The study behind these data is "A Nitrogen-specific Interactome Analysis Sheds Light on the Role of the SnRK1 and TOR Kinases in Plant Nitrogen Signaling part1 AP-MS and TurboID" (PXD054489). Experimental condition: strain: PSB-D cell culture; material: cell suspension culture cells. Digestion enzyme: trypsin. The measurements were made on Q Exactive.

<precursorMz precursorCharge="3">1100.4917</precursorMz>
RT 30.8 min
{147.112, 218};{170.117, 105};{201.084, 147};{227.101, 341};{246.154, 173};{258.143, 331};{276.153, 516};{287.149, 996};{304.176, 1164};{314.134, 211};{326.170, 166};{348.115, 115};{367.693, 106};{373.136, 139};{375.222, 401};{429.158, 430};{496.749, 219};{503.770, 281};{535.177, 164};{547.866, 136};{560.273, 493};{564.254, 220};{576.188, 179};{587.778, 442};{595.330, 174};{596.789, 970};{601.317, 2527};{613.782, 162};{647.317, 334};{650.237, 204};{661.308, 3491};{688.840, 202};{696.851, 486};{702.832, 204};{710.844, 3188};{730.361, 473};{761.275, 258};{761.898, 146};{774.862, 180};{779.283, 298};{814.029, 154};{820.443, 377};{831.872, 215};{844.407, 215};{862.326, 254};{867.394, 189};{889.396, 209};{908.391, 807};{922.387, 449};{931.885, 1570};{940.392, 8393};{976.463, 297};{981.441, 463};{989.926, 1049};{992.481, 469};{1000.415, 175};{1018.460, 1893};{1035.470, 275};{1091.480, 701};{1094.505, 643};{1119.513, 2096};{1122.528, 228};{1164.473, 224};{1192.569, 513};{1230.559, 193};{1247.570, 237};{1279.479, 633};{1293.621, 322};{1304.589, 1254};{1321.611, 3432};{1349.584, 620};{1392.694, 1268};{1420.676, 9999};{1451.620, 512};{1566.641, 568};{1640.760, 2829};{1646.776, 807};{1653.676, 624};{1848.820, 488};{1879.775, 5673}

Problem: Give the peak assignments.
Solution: 147.11 y1; 276.15 y2; 375.22 y3; 601.32 y5; 730.36 y6; 844.41 y7; 1018.46 y9; 1119.51 y10; 1247.57 y11; 1304.59 y12; 1451.62 y13; 1566.64 y14; 1653.68 y15; 1879.78 y17; 940.39 y17²⁺; 989.93 y18²⁺; 304.18 b2; 595.33 b5; 820.44 b7; 992.48 b9; 496.75 b9²⁺; 1192.57 b11; 596.79 b11²⁺; 1321.61 b12; 661.31 b12²⁺; 1420.68 b13; 710.84 b13²⁺; 1646.78 b15; 1848.82 b17; 258.14 y2-H2O; 908.39 y17-CH4SO²⁺; 931.89 y17-NH3²⁺; 287.15 b2-NH3; 587.78 b11-H2O²⁺; 1293.62 a12; 201.08 int. EA; 227.10 int. PE; 314.13 int. PES; 326.17 int. EVP; 373.14 int. GDEA; 429.16 int. PESD

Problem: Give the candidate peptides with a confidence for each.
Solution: FRPPPPQGDEAEVPESDM[Oxidation]GQTSSNEPEVEK
Match confidence: 0.99

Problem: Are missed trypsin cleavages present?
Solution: None present.

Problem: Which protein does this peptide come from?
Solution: (thale cress) hypothetical protein (AT9943_LOCUS1048, A0A5S9U0W1), residues 190 to 219.

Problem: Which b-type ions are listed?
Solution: b2, b5, b7, b9, b11, b12, b13, b15 and b17.